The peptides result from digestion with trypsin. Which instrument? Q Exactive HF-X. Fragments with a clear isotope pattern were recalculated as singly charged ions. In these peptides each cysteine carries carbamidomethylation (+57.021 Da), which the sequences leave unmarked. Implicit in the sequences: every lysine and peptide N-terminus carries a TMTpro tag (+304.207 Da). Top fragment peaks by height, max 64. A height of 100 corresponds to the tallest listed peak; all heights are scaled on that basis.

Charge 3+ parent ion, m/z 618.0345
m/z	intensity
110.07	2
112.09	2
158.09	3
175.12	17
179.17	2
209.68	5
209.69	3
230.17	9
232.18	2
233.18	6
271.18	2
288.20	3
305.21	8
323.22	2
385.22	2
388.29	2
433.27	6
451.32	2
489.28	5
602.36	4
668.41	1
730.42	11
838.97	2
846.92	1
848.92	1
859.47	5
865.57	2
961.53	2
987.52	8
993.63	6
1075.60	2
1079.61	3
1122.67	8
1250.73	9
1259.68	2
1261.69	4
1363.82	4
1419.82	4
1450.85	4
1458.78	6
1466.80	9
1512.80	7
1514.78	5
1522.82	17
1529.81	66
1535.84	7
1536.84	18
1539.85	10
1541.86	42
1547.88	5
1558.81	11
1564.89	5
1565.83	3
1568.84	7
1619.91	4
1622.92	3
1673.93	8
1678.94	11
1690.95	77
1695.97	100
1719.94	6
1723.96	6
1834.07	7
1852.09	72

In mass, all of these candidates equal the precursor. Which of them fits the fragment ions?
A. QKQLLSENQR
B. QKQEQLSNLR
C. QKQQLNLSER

Pick B, QKQEQLSNLR. Match counts for b and y ions: 7 for A, 16 for B and 7 for C.

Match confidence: firm
Peaks accounted for: 1852.09: parent, 175.12: y(1), 730.42: y(6), 1250.73: b(5), 1122.67: b(4), 305.21: cleaved tag, 987.52: y(8), 433.27: b(1), 993.63: b(3), 859.47: y(7), 1547.88: b(8)-NH3, 1564.89: b(8), 489.28: y(4), 1419.82: y(9), 1363.82: b(6), 1450.85: b(7), 602.36: y(5), 288.20: y(2), 158.09: y(1)-NH3, 865.57: b(2), 385.22: y(3)-NH3, 271.18: y(2)-NH3, 112.09: immonium R-NH3